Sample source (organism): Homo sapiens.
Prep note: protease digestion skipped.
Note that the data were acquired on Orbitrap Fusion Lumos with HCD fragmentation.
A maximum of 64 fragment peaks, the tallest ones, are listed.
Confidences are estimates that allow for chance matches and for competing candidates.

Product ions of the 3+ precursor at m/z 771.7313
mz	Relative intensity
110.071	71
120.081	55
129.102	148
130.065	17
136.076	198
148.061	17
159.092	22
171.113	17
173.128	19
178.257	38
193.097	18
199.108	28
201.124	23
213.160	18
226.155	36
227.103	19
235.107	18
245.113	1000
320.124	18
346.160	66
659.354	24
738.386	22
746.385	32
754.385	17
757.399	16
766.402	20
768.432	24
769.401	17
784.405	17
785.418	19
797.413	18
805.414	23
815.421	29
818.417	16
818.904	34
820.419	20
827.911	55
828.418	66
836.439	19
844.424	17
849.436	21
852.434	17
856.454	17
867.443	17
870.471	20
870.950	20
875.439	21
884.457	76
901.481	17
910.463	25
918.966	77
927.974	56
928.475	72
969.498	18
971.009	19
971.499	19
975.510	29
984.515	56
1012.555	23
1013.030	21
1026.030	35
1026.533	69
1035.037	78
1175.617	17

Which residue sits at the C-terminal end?
Glutamate (E)

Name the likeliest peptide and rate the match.
KPSKQSNNKYAASSYLSLTPE
Match confidence: near certain, 99%

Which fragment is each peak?
148.06 (y1), 245.11 (y2), 346.16 (y3), 659.35 (y6), 226.16 (b2), 884.46 (b8), 1012.56 (b9), 1175.62 (b10), 746.39 (b14^2), 827.91 (b15^2), 927.97 (b17^2), 984.52 (b18^2), 1035.04 (b19^2), 227.10 (y2-H2O), 867.44 (b8-NH3), 818.90 (b15-H2O^2), 875.44 (b16-H2O^2), 918.97 (b17-H2O^2), 975.51 (b18-H2O^2), 1026.03 (b19-H2O^2), 1026.53 (b19-NH3^2), 171.11 (internal TP-CO), 173.13 (internal LS-CO), 199.11 (internal TP), 201.12 (internal LS), 235.11 (internal YA), 136.08 (imm(Y)), 828.42 (b15^2 iso1), 928.48 (b17^2 iso1)

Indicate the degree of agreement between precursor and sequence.
Expected m/z 771.7289; deviation +3.1 ppm.

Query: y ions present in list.
y1, y2, y3 and y6.

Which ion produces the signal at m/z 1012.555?
The ion at m/z 1012.555 is b9, corresponding to the first 9 residues (KPSKQSNNK), charge 1+.

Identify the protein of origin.
Immunoglobulin lambda-1 light chain (P0DOX8), residues 167 to 187 (other genes whose proteins hold it: 3).